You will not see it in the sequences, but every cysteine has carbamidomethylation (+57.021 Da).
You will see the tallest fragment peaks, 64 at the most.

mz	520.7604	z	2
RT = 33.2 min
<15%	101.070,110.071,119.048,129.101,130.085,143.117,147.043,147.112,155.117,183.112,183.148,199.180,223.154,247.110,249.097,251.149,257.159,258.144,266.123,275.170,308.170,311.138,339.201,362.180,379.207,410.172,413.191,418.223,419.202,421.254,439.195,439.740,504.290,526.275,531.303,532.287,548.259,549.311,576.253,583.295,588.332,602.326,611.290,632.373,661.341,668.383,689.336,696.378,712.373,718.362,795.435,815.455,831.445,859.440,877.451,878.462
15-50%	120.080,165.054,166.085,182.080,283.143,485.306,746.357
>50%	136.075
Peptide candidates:
  YFQHIGIY (confidence 99%)
Modifications: none | Formula: C52H69N11O12 | Precursor mass error: -6.2 ppm | Matched intensity: 55% | Backbone bonds with an ion: 7 of 7 | From protein: 3-deoxy-manno-octulosonate cytidylyltransferase (kdsB, A5FBA3) | Protein positions: 173-180 | Stretches of unproven order: none
Fragment assignments: 101.07 = Imm-Q, 110.07 = Imm-H, 120.08 = Imm-F, 136.08 = Imm-Y, 182.08 = y1, 223.15 = int. HI-CO, 251.15 = int. HI, 266.12 = int. QH, 283.14 = a2, 308.17 = int. HIG, 311.14 = b2, 379.21 = int. QHI, 413.19 = int. FQH, 421.25 = int. HIGI, 439.20 = b3, 526.28 = int. FQHI, 548.26 = a4, 576.25 = b4, 602.33 = y5, 661.34 = a5, 689.34 = b5, 718.36 = a6, 746.36 = b6, 831.45 = a7, 859.44 = b7, 877.45 = y7, 878.46 = y7 M+1

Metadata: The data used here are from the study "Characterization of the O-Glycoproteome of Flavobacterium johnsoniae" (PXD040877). Sample from Flavobacterium johnsoniae UW101. Sample conditions: strain: UW101; material: soluble fraction; extract: SDS-PAGE gel bands, trypsin digest. Proteins were proteolysed with trypsin. Tandem mass spectra were obtained on Orbitrap Fusion Lumos.